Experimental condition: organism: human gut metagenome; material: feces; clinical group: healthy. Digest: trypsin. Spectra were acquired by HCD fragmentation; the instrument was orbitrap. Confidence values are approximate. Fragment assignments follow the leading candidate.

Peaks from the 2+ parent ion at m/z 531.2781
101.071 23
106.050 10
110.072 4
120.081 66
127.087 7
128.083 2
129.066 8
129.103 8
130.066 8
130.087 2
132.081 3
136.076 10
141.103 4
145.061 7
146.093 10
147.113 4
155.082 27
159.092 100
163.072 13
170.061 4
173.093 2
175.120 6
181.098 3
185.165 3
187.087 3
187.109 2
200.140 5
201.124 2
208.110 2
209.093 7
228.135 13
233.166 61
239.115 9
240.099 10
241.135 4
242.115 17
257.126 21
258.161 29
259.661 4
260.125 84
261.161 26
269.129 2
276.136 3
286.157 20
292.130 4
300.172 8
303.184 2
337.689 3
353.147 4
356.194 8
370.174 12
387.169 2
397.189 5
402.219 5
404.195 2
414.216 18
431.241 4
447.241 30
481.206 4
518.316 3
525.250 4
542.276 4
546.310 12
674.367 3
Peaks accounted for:
- 106.050: y1 +S
- 163.072: y2 +G
- 260.125: y3 +P
- 261.161: b2 +FI
- 447.241: b3 +W
- 546.310: b4 +V
- 674.367: b5 +Q
- 145.061: y2-18
- 242.115: y3-18
- 370.174: y4-18
- 233.166: a2
- 518.316: a4
- 127.087: internal PG-28
- 155.082: internal PG
- 200.140: internal VQ-28
- 228.135: internal VQ
- 257.126: internal QQ
- 258.161: internal WV-28
- 286.157: internal WV
- 300.172: internal IW
- 356.194: internal VQQ
- 414.216: internal WVQ
- 542.276: internal WVQQ
- 101.071: immonium Q
- 120.081: immonium F
- 159.092: immonium W
Possible peptides:
1. FIWVQQPGS (99%)
PTMs: none; Elemental formula: C51H72N12O13; Monoisotopic mass: 1060.5342 Da; Precursor mass error: +7.0 ppm; Matched intensity: 79%; Precursor neutral mass: 1060.542 Da; Order not shown by the fragments: F1-I2